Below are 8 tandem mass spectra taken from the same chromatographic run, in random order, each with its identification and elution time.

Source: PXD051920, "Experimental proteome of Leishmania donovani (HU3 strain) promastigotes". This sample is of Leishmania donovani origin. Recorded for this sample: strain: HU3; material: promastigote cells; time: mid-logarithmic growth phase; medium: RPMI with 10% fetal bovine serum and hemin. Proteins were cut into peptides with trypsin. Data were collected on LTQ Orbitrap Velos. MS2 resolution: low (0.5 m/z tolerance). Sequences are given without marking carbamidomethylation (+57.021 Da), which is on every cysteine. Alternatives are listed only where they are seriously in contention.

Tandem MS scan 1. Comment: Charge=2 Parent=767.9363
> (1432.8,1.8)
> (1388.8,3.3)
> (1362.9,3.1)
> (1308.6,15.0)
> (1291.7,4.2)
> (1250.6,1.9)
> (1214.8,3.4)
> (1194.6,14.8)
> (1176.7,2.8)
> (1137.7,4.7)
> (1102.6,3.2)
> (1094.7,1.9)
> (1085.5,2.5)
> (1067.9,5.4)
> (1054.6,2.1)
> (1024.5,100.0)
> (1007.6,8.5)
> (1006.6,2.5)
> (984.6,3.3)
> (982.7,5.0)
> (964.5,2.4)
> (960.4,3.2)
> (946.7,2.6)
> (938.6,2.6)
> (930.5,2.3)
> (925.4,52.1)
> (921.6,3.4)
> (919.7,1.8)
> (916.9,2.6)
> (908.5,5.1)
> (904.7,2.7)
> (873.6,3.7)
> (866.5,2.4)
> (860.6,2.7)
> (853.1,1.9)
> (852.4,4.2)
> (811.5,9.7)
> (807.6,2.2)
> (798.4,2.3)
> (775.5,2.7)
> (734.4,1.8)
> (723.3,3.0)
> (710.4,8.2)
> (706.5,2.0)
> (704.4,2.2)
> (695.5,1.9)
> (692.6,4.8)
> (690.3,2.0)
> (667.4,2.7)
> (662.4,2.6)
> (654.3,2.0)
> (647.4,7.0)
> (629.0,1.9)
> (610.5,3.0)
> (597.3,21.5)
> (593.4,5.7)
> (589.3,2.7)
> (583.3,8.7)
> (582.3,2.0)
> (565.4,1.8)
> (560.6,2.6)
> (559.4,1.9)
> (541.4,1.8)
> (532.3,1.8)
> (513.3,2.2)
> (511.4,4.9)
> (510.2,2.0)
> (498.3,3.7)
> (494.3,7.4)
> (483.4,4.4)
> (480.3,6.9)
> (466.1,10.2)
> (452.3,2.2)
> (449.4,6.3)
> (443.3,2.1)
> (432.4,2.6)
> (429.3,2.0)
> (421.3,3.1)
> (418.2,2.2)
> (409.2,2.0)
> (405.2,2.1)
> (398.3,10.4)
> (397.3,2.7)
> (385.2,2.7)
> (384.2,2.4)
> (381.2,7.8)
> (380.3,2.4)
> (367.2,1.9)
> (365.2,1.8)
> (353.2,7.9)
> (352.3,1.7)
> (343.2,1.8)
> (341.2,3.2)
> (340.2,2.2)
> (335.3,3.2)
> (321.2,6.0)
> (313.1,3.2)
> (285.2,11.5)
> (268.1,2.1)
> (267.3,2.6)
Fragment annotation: 321.2 y3+, 597.3 y5+, 710.4 y6+, 811.5 y7+, 925.4 y8+, 1024.5 y9+, 1137.7 y10+, 1194.6 y11+, 1308.6 y12+, 341.2 b3+, 398.3 b4+, 511.4 b5+, 610.5 b6+, 938.6 b9+, 1214.8 b11+, 1388.8 b13+, 908.5 y8-NH3+, 1006.6 y9-H2O+, 1007.6 y9-NH3+, 1176.7 y11-H2O+, 1291.7 y12-NH3+, 380.3 b4-H2O+, 381.2 b4-NH3+, 494.3 b5-NH3+, 593.4 b6-NH3+, 706.5 b7-H2O+, 807.6 b8-H2O+, 921.6 b9-NH3+, 313.1 a3+, 483.4 a5+, 582.3 a6+
Ranking:
- LLNGIVNTIFESSK (secure)
Retention time: 165.6 min

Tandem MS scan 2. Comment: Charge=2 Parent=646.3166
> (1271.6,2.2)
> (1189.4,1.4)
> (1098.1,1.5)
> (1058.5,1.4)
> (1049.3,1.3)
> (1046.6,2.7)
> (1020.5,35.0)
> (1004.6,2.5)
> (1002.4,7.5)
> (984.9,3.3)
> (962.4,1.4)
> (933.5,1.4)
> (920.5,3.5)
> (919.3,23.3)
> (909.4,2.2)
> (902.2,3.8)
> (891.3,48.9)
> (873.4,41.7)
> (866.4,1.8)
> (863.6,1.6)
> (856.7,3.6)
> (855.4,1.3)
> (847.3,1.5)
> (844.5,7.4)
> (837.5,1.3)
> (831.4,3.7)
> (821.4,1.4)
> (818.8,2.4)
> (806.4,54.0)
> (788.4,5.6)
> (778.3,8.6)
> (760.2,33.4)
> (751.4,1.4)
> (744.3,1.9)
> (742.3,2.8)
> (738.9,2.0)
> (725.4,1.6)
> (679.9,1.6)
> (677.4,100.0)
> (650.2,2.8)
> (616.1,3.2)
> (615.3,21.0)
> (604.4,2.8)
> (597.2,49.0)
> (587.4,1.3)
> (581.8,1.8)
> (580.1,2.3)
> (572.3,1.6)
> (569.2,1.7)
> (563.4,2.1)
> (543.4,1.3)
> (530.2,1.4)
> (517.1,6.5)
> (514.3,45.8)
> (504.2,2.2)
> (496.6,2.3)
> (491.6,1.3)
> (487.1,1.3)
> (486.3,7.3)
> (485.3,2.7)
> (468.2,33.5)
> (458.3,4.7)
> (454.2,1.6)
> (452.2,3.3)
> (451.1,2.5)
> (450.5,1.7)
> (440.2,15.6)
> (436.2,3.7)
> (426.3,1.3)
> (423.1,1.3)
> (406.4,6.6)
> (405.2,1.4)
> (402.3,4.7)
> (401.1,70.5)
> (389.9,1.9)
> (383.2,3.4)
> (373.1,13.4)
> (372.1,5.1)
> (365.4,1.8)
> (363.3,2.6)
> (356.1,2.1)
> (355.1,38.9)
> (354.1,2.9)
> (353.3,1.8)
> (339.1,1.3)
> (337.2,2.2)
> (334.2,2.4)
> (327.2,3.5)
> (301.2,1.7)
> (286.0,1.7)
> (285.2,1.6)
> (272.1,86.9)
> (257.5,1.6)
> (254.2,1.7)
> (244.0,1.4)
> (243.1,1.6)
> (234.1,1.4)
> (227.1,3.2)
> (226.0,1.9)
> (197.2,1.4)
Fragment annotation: 272.1 y2+, 401.1 y3+, 514.3 y4+, 677.4 y5+, 806.4 y6+, 919.3 y7+, 373.1 b3+, 486.3 b4+, 615.3 b5+, 778.3 b6+, 891.3 b7+, 1020.5 b8+, 383.2 y3-H2O+, 788.4 y6-H2O+, 227.1 b2-H2O+, 355.1 b3-H2O+, 468.2 b4-H2O+, 597.2 b5-H2O+, 873.4 b7-H2O+, 1002.4 b8-H2O+, 458.3 a4+, 402.3 y3+ isotope, 920.5 y7+ isotope
Ranking:
- EDQLEYLEPR (secure)
Retention time: 107.2 min

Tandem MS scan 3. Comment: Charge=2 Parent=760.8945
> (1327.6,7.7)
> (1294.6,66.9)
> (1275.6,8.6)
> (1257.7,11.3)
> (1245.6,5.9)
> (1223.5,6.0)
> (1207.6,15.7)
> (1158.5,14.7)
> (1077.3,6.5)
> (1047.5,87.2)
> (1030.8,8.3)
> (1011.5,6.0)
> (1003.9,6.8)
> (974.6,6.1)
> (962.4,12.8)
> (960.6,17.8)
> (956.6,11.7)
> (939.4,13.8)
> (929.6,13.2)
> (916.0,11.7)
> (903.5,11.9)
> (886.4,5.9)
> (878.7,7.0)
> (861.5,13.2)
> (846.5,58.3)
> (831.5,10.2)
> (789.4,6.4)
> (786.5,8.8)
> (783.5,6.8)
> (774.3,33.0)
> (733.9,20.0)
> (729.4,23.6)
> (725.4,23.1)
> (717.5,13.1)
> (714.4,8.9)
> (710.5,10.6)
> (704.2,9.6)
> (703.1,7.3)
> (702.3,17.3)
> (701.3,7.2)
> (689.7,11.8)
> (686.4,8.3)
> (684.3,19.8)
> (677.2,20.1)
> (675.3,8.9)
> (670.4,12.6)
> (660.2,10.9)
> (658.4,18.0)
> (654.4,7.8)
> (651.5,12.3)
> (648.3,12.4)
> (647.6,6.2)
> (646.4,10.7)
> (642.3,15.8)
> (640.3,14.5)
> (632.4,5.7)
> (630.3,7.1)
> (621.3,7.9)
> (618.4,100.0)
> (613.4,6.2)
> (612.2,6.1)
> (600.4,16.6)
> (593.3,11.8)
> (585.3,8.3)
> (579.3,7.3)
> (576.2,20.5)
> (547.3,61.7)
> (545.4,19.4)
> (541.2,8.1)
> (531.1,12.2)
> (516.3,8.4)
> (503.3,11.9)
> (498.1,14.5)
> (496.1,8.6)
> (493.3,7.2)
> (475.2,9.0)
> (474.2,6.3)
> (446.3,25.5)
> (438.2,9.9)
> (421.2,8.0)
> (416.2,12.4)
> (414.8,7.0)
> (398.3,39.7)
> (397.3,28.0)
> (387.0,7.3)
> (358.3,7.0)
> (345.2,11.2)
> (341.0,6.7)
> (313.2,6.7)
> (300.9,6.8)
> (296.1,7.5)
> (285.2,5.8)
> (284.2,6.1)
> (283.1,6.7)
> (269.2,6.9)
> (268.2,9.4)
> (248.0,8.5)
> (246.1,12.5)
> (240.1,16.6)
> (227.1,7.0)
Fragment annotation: 246.1 y2+, 345.2 y3+, 446.3 y4+, 547.3 y5+, 618.4 y6+, 846.5 y8+, 960.6 y9+, 1047.5 y10+, 1207.6 y11+, 1294.6 y12+, 227.1 b2+, 474.2 b4+, 675.3 b6+, 774.3 b7+, 903.5 b8+, 974.6 b9+, 1275.6 b12+, 600.4 y6-H2O+, 729.4 y7-H2O+, 296.1 b3-H2O+, 658.4 b6-NH3+, 886.4 b8-NH3+, 956.6 b9-H2O+, 1158.5 b11-H2O+, 1257.7 b12-H2O+
Ranking:
- LLSCSNVEATTVAR (secure)
Retention time: 83.6 min

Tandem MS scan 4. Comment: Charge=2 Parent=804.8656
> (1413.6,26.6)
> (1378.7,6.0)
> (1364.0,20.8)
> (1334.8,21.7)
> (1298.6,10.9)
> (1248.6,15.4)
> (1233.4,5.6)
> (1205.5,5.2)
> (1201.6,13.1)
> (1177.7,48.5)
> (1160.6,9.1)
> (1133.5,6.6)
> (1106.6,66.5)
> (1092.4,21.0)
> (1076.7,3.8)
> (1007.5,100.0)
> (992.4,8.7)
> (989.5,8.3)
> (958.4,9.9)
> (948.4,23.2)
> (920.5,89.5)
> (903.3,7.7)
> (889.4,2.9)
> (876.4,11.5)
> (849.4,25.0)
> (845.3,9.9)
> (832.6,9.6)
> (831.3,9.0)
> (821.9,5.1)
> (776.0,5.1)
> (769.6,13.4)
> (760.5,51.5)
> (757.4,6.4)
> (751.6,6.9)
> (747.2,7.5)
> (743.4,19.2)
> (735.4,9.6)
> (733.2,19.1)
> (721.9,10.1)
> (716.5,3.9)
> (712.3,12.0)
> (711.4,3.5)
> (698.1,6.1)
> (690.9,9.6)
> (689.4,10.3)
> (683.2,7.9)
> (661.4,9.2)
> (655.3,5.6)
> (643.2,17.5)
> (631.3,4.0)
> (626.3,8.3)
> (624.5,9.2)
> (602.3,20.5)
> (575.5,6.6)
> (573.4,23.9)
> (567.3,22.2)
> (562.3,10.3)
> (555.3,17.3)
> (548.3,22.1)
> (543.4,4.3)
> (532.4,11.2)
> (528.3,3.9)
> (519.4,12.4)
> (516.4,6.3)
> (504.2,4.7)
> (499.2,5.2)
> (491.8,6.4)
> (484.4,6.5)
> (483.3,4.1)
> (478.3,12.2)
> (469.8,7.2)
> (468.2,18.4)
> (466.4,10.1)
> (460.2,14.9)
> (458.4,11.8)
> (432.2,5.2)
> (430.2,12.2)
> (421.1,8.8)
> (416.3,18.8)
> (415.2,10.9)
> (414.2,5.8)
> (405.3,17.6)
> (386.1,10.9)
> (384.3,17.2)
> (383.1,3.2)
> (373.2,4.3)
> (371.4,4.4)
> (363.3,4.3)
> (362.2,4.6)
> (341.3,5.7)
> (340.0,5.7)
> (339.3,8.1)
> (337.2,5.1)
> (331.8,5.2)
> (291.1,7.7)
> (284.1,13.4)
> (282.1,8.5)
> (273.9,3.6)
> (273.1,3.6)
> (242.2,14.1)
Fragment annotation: 405.3 y3+, 661.4 y5+, 760.5 y6+, 920.5 y7+, 1007.5 y8+, 1106.6 y9+, 1177.7 y10+, 1248.6 y11+, 432.2 b4+, 602.3 b6+, 689.4 b7+, 849.4 b8+, 948.4 b9+, 743.4 y6-NH3+, 989.5 y8-H2O+, 1160.6 y10-NH3+, 414.2 b4-H2O+, 831.3 b8-H2O+
Ranking:
- CAEAAVSCVQQETR (secure)
Retention time: 68.4 min

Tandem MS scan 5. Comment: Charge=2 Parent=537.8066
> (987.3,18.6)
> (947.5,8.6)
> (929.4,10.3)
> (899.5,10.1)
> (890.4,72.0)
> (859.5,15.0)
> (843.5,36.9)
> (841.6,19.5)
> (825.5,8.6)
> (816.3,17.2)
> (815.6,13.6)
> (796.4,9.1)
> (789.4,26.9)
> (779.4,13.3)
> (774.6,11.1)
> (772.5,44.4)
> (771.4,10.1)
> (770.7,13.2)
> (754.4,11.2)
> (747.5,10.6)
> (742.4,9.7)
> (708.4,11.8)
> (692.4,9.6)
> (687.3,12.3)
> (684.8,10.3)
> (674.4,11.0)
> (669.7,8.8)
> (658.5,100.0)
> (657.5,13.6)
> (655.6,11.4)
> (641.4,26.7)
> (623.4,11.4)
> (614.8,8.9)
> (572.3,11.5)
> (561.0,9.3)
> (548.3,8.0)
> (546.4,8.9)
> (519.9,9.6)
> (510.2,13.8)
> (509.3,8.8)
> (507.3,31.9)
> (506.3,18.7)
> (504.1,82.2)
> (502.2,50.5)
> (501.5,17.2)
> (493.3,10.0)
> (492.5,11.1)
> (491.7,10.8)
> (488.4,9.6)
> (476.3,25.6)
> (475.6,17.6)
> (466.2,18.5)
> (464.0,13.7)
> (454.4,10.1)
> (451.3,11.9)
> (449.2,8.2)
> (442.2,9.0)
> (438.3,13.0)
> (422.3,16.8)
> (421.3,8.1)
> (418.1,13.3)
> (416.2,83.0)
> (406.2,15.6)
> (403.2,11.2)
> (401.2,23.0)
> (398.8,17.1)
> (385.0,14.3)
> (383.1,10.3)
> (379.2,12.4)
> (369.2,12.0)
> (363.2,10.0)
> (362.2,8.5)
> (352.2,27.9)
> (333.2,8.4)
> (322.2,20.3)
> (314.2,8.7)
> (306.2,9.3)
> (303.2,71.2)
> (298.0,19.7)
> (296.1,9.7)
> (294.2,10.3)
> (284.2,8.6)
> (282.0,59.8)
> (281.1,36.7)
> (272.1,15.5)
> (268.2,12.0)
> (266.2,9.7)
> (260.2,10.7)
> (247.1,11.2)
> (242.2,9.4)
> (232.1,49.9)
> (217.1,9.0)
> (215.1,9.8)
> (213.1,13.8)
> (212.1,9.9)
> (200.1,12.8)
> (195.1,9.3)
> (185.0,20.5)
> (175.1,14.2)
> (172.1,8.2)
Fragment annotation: 175.1 y1+, 232.1 y2+, 303.2 y3+, 416.2 y4+, 658.5 y6+, 789.4 y7+, 890.4 y8+, 502.2 y9++, 185.0 b2+, 772.5 b7+, 843.5 b8+, 215.1 y2-NH3+, 771.4 y7-H2O+, 268.2 b3-H2O+, 754.4 b7-H2O+, 641.4 y6-NH3+ or b6-H2O+
Ranking:
- AITMEILAGR (secure)
Retention time: 127.1 min

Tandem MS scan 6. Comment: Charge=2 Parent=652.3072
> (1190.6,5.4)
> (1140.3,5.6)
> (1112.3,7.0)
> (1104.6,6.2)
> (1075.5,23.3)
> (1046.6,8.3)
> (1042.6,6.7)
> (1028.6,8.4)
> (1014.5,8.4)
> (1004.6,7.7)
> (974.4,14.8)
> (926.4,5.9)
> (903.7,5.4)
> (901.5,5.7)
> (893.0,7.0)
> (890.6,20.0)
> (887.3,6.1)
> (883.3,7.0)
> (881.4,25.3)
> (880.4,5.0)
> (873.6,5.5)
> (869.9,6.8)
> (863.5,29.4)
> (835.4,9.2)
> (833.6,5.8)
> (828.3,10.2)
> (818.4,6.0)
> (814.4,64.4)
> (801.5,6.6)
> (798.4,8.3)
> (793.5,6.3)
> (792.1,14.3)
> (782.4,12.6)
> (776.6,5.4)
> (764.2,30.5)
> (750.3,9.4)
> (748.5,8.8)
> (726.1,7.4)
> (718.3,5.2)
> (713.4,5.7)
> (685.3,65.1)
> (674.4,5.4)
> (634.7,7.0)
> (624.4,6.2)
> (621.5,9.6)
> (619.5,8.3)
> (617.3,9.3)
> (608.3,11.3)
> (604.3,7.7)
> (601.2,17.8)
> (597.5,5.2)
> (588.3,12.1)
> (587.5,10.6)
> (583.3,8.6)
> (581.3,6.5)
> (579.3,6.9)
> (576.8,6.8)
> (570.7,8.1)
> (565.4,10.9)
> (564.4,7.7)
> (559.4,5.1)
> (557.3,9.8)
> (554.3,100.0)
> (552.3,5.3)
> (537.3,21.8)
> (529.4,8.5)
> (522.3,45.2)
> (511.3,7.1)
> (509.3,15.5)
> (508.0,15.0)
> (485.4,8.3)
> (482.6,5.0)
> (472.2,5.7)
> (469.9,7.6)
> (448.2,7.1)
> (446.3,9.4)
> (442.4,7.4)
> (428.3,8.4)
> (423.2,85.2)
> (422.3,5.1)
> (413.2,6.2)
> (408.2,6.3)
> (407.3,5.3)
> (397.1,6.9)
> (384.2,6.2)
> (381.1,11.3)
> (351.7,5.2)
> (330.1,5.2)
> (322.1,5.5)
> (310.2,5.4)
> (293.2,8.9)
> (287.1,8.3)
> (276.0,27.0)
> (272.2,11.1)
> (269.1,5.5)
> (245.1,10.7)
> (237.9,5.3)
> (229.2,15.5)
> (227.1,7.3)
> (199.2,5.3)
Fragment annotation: 276.0 y2+, 423.2 y3+, 522.3 y4+, 685.3 y5+, 814.4 y6+, 974.4 y7+, 1075.5 y8+, 1190.6 y9+, 229.2 b2+, 330.1 b3+, 782.4 b6+, 881.4 b7+, 1028.6 b8+, 472.2 b4-H2O+, 601.2 b5-H2O+, 764.2 b6-H2O+
Ranking:
- LDTCEYVFTR (secure)
Retention time: 106.5 min

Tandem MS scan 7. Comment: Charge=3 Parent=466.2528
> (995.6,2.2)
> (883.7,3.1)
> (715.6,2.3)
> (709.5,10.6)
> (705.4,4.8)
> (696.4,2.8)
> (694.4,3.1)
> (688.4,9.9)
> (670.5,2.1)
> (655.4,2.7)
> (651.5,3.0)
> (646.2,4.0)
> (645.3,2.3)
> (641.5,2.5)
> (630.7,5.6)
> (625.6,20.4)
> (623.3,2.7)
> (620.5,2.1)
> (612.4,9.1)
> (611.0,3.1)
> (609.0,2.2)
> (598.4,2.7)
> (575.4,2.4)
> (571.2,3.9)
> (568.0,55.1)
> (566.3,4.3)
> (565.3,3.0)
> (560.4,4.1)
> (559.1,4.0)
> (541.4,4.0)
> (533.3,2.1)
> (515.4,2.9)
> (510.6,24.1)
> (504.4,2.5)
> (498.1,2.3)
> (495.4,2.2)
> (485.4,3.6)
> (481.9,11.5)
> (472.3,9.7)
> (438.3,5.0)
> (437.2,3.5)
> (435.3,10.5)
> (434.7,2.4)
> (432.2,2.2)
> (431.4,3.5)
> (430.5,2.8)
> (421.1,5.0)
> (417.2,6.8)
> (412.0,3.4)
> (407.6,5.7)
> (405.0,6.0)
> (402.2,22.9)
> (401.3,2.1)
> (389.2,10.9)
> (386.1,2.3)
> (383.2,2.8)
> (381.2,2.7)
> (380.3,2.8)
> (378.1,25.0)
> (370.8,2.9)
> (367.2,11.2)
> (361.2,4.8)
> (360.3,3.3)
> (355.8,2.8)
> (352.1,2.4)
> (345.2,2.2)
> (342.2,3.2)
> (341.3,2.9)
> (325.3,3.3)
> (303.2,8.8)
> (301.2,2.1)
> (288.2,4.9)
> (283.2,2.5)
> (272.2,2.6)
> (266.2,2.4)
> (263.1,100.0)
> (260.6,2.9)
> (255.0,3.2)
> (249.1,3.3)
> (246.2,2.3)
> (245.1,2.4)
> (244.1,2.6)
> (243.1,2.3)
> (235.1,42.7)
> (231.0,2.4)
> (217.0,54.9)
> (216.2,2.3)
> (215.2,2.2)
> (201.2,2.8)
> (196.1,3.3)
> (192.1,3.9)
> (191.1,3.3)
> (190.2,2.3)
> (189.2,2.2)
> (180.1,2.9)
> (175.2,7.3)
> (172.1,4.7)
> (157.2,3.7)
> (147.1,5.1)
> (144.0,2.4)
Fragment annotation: 175.2 y1+, 303.2 y2+, 402.2 y3+, 515.4 y4+, 612.4 y5+, 709.5 y6+, 481.9 y8++, 510.6 y9++, 568.0 y10++, 625.6 y11++, 263.1 b2+, 378.1 b3+, 435.3 b4+, 688.4 b6+, 995.6 b9+, 235.1 a2+
Ranking:
- FDDGPRPPLVQR (secure)
Retention time: 75.3 min

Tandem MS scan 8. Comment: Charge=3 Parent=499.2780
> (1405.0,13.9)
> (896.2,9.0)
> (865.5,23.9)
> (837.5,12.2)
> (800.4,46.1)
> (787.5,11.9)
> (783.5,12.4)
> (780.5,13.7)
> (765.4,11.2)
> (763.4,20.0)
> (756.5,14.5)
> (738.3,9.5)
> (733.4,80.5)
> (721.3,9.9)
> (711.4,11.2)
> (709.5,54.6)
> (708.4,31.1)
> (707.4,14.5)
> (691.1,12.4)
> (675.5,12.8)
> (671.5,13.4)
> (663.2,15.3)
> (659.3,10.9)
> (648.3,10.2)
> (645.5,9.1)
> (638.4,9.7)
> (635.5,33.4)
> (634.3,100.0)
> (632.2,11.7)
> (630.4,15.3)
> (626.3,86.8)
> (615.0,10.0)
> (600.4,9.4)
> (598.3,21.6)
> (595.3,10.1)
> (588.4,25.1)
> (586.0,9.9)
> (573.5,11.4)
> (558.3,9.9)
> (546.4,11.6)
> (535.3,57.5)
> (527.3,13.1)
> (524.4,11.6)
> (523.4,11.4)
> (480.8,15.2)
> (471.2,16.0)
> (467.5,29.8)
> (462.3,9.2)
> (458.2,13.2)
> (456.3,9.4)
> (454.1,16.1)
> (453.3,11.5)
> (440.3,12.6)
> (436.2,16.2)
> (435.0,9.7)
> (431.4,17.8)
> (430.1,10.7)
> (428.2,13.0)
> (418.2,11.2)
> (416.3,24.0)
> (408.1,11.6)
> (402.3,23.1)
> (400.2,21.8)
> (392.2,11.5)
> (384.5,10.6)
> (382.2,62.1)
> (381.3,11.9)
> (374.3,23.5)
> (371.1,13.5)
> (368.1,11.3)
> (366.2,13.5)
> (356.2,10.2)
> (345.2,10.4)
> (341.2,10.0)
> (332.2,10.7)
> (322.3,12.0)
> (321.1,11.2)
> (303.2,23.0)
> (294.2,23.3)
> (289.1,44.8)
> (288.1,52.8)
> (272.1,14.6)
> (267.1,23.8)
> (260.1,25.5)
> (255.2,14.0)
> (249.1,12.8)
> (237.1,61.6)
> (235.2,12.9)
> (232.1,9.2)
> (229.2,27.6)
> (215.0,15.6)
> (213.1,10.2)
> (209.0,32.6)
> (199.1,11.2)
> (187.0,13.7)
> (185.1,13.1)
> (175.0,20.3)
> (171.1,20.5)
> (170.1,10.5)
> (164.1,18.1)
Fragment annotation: 294.2 y2+, 535.3 y4+, 634.3 y5+, 733.4 y6+, 436.2 y7++, 630.4 y10++, 237.1 b2+, 400.2 b3+, 626.3 b5+, 763.4 b6+, 382.2 b6++, 288.1 b7+++, 675.5 b11++, 209.0 a2+, 598.3 a5+
Ranking:
- HVYPEHVVLQFK (secure)
Retention time: 94.0 min